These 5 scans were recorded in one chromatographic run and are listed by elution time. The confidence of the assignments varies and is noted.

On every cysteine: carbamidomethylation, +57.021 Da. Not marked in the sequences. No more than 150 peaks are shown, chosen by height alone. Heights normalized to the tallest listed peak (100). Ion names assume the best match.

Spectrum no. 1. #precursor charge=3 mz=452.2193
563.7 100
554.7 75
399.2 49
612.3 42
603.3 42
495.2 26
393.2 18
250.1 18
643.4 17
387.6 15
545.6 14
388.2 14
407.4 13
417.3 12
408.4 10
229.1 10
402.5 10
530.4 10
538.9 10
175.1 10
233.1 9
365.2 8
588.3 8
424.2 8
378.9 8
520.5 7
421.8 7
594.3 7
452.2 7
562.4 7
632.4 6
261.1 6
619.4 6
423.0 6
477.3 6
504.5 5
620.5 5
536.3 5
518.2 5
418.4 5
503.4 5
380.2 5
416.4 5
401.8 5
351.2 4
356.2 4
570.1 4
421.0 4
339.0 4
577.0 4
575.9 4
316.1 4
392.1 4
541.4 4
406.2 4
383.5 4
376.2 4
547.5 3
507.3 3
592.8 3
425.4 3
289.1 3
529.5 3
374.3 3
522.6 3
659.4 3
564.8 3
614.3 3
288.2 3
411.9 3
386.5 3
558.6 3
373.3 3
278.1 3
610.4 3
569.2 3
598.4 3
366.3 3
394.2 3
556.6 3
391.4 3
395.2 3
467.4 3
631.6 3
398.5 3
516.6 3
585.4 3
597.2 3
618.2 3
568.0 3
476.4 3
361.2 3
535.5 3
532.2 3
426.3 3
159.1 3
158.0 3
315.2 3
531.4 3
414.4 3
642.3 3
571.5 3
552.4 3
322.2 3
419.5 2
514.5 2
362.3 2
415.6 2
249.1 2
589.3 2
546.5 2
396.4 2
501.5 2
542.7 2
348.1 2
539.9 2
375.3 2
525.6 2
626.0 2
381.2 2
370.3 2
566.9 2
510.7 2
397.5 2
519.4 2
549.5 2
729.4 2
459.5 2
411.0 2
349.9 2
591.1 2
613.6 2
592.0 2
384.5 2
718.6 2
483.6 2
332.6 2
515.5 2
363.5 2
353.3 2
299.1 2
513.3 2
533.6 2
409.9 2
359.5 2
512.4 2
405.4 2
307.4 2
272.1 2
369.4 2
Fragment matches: -
Match: unassigned
Observed mass: 1353.636 Da

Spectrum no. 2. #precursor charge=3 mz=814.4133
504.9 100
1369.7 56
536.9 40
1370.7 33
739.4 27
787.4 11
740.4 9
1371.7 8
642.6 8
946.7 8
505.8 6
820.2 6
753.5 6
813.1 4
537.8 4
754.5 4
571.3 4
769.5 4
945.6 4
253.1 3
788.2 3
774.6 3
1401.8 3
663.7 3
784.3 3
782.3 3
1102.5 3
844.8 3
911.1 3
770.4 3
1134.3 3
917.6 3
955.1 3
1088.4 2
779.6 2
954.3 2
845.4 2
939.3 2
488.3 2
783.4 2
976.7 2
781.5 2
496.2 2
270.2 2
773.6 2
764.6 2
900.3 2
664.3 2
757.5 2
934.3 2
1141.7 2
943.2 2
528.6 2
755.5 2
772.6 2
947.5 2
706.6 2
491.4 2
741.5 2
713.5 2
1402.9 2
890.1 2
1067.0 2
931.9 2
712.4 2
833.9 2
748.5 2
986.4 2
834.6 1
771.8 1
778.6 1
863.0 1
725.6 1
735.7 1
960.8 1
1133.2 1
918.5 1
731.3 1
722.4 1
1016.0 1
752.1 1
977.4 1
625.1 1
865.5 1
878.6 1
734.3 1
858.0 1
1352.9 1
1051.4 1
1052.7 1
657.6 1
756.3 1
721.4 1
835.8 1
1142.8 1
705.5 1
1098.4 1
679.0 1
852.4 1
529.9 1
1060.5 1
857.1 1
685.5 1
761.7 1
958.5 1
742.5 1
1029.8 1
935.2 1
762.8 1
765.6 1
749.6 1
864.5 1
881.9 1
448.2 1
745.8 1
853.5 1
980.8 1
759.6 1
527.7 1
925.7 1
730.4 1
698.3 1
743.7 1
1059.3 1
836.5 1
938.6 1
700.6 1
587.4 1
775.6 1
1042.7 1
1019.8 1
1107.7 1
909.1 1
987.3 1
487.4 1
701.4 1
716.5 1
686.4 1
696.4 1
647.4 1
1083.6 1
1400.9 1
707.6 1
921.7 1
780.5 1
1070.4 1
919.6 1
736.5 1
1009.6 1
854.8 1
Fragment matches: -
Match: unidentified
Observed mass: 2440.218 Da

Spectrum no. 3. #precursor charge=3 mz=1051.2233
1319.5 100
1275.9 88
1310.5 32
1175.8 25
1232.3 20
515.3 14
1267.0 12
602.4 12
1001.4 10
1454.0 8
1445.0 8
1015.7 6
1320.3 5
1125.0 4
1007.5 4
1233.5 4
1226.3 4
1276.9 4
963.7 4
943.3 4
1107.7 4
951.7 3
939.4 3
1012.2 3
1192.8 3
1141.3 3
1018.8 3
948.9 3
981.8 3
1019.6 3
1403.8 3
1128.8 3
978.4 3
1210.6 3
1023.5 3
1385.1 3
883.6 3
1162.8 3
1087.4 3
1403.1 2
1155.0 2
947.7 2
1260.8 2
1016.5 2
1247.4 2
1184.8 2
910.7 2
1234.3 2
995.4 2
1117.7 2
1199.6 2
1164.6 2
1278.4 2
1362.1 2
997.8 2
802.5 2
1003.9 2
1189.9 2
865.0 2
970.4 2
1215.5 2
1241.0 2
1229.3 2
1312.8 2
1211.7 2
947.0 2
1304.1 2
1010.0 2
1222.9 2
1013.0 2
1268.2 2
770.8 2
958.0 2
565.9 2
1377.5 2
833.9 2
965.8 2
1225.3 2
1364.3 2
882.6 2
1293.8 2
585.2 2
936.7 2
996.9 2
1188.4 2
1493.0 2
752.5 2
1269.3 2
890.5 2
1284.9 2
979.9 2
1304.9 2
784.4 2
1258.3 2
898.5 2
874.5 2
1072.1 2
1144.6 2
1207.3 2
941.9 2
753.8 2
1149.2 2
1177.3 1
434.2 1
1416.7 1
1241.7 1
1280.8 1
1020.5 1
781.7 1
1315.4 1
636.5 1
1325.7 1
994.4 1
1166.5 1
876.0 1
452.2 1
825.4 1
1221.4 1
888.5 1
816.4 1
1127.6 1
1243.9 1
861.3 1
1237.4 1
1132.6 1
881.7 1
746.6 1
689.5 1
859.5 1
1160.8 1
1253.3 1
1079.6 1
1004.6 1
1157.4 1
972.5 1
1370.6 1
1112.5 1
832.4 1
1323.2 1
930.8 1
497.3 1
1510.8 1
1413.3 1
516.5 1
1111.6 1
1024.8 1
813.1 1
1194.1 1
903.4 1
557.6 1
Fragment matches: -
Match: unidentified
Observed mass: 3150.648 Da

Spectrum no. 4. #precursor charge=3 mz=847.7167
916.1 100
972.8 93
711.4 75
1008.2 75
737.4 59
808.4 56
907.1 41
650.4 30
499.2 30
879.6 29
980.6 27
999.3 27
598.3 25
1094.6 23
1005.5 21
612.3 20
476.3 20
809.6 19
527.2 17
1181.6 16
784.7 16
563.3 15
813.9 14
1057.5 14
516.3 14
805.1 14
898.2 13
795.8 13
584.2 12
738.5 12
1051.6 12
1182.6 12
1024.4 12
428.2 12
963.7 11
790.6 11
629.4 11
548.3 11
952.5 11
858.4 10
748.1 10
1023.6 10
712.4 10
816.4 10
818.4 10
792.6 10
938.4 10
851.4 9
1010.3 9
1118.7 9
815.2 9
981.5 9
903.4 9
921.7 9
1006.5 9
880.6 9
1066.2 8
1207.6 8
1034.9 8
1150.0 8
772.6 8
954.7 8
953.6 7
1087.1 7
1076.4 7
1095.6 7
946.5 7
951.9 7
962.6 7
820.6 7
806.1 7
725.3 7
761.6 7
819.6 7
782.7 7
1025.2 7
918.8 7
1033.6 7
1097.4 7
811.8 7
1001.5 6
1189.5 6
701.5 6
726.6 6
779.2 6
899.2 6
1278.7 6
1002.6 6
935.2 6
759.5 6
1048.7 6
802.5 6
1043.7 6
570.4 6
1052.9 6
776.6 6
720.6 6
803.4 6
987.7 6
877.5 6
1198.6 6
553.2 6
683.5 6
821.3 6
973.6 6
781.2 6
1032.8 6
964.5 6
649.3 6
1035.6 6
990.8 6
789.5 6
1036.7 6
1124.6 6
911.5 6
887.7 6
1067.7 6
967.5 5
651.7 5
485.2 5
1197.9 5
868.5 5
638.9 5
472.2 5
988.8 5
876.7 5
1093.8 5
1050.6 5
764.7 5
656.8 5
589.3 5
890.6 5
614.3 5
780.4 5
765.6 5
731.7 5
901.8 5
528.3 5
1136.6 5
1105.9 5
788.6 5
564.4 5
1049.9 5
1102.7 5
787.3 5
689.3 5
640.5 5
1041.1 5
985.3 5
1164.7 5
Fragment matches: -
Match: unidentified
Observed mass: 2540.128 Da

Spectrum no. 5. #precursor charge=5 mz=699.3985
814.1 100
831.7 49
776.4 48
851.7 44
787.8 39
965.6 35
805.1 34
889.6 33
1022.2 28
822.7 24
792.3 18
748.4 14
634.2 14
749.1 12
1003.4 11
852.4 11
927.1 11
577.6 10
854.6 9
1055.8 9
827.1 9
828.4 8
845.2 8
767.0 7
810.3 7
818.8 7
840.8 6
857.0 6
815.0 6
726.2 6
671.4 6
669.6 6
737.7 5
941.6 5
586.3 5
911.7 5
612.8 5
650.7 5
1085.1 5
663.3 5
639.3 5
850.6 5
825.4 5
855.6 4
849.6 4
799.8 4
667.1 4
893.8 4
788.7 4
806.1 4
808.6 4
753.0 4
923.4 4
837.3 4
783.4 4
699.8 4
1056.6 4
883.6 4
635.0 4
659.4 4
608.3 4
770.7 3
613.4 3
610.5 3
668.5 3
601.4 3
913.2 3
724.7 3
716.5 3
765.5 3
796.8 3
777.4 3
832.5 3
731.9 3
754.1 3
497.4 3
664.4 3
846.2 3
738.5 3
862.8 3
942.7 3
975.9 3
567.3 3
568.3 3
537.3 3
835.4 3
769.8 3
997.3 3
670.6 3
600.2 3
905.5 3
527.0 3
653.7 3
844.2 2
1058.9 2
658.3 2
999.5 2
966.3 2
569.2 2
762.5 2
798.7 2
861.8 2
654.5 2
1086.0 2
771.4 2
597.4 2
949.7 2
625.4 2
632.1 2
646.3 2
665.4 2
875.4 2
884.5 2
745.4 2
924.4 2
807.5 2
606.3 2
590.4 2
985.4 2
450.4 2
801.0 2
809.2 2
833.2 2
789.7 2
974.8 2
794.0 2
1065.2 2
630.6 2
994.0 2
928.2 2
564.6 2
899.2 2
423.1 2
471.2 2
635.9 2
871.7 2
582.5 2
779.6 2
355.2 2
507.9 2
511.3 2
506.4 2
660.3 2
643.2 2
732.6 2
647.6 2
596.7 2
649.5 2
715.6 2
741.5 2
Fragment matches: y20(3+) = 814.1, y19(3+) = 776.4, y21(3+) = 851.7, y24(3+) = 965.6, y13(2+) = 805.1, y7 = 889.6, y26(3+) = 1022.2, y12(2+) = 748.4, y10(2+) = 634.2, y23(3+) = 927.1, y9(2+) = 577.6, y14(2+) = 854.6, y27(3+) = 1055.8, b9 = 828.4, y4 = 497.4, b7 = 600.2
Match: VAASTGIDLLLLDDFKLVINDLTYHVRPPKR
ID confidence: 99%
Mass error: +1.6 ppm
Share of listed intensity explained: 41%
Observed mass: 3491.956 Da
Stretches of unproven order: V1-S4, G6-I7, D13-L17, N20-D21, T23-Y24, H25-R27, P28-R31

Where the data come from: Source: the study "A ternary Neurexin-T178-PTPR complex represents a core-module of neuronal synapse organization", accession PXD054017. Species listed for the study: Mus musculus and Rattus norvegicus. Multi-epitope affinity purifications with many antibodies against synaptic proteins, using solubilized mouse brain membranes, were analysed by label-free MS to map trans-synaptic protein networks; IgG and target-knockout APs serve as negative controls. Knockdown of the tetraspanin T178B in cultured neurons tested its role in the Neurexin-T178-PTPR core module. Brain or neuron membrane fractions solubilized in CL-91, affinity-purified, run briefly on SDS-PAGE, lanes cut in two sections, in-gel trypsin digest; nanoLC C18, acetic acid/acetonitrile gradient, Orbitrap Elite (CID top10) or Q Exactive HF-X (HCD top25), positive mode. Sample details: material: brain membrane fraction; treatment: affinity purification with anti-NRX1-3; method: Orbitrap Elite, CID top10. Cleaved with trypsin. These are CID spectra. Low-resolution MS/MS; allow 0.5 m/z on fragment masses.